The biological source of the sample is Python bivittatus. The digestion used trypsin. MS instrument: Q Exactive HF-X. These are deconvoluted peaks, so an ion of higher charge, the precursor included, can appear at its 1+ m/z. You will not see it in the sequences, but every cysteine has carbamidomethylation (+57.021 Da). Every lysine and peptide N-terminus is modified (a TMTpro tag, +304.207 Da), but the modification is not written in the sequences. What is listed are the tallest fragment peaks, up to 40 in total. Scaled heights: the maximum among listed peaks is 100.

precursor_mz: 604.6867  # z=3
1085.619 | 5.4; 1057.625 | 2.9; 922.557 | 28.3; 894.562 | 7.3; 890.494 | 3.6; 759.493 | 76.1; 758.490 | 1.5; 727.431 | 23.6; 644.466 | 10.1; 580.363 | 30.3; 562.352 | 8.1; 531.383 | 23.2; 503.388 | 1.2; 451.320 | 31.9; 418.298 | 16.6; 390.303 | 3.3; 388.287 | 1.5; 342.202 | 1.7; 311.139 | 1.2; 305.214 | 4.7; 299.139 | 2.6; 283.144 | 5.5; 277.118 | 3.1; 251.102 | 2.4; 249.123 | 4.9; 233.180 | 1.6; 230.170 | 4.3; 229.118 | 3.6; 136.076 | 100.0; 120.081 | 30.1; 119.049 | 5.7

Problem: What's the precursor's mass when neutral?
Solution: 1811.038 Da. Working: subtract the proton mass 1.00728 from the m/z, then multiply by 3.

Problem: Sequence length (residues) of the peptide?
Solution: 9 amino acid residues.

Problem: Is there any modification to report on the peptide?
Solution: No, none.

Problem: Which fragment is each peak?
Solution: y1 (451.320), y2 (580.363), y3 (727.431), y4 (890.494), b1 (418.298), b2 (531.383), b3 (644.466), b4 (759.493), b5 (922.557), b6 (1085.619), y2-H2O (562.352), a1 (390.303), a2 (503.388), a5 (894.562), a6 (1057.625), int(ID) (229.118), int(FE-CO) (249.123), int(FE) (277.118), int(YF-CO) (283.144), int(YF) (311.139), int(LID) (342.202), imm. F (120.081), imm. Y (136.076), intact tag (305.214)

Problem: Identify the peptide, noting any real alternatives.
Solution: LLIDYYFEK (confidence 99%)

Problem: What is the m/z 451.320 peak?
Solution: m/z 451.320 = y1; the last residue (K), charge 1+.